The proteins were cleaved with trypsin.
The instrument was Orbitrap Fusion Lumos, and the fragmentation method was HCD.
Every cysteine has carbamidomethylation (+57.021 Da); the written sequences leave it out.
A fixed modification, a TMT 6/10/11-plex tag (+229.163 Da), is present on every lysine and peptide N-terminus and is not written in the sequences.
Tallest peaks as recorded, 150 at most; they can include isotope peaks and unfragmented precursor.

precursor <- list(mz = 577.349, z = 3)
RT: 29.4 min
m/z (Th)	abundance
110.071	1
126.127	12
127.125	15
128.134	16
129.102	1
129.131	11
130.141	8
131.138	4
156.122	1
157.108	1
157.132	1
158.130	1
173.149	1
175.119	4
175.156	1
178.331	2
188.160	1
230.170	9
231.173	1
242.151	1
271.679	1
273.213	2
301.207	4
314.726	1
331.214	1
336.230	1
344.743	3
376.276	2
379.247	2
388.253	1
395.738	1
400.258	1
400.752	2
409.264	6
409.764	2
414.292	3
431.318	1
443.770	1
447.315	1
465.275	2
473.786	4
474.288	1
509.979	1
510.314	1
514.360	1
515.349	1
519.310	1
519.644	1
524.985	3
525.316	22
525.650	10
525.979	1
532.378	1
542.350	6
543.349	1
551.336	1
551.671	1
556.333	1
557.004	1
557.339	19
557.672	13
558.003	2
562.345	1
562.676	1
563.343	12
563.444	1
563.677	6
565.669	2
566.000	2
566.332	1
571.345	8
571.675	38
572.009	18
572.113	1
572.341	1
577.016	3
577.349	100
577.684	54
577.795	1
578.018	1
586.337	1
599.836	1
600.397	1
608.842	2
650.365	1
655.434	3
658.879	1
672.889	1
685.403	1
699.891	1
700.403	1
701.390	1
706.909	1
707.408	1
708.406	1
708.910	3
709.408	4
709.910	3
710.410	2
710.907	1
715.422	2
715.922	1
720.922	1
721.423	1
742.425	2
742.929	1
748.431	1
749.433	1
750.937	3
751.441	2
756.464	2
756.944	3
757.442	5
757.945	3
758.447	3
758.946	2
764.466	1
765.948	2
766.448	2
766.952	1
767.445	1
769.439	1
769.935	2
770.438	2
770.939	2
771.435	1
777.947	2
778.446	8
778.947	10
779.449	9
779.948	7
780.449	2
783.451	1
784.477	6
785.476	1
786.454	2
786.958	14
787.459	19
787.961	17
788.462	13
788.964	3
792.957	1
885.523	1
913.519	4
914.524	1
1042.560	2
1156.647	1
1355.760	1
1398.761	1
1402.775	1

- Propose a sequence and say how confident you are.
  #1 ALQLEEERKR (very high, 99%)

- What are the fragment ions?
  175.119 y1+ +R, 532.378 y2+ +K, 344.743 y3++ +R, 409.264 y4++ +E, 473.786 y5++ +E, 658.879 y8++ +QLE, 715.422 y9++ +L, 301.207 b1+ +A, 414.292 b2+ +L, 542.350 b3+ +Q, 655.434 b4+ +L, 784.477 b5+ +E, 913.519 b6+ +E, 1042.560 b7+ +E, 599.836 b8++ +R, 157.108 y1-H2O+, 515.349 y2-NH3+, 336.230 y3-NH3++, 400.258 y4-H2O++, 400.752 y4-NH3++, 465.275 y5-NH3++, 586.337 y7-NH3++, 650.365 y8-NH3++, 706.909 y9-NH3++, 273.213 a1+, 514.360 a3+, 885.523 a6+, 571.345 precursor-H2O+++, 571.675 precursor-NH3+++, 577.349 precursor+++, 242.151 LQ internal, 230.170 intact tag, 126.127 tag reporter, 127.125 tag reporter, 128.134 tag reporter, 129.131 tag reporter, 130.141 tag reporter, 131.138 tag reporter, 231.173 intact tag M+1, 409.764 y4++ M+1, 474.288 y5++ M+1, 543.349 b3+ M+1, 572.009 precursor-NH3+++ M+1, 572.341 precursor-NH3+++ M+2, 577.684 precursor+++ M+1, 578.018 precursor+++ M+2, 707.408 y9-NH3++ M+1, 715.922 y9++ M+1, 785.476 b5+ M+1, 914.524 b6+ M+1

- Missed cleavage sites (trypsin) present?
  The chain stayed uncut after R8 and K9, which makes 2.

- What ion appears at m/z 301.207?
  m/z 301.207: b1+, the first residue (A), charge 1+.

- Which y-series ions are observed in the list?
  y1, y2, y3, y4, y5, y8 and y9.